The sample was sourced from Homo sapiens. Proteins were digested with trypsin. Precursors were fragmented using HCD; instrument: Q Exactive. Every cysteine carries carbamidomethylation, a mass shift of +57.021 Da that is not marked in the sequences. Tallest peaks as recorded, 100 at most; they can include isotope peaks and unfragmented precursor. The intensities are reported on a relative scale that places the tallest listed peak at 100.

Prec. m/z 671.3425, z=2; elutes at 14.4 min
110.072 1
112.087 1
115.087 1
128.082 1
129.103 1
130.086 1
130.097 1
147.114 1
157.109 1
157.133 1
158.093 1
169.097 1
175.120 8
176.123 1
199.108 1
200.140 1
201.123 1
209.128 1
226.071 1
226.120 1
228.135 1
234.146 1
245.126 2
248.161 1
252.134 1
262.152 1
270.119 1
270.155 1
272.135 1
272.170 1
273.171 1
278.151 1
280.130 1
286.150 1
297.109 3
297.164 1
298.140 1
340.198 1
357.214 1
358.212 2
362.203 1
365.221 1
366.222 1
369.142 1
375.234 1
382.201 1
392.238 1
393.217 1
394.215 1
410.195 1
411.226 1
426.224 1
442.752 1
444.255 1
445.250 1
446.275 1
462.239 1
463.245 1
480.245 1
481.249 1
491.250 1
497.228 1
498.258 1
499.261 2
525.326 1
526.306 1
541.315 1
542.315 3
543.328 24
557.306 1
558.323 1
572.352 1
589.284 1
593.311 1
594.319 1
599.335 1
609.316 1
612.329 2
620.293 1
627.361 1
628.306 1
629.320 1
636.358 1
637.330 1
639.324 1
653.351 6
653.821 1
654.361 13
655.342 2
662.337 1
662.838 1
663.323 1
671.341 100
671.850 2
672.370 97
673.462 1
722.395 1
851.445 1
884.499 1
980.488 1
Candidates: no peptide assigned
Measured neutral mass: 1340.670 Da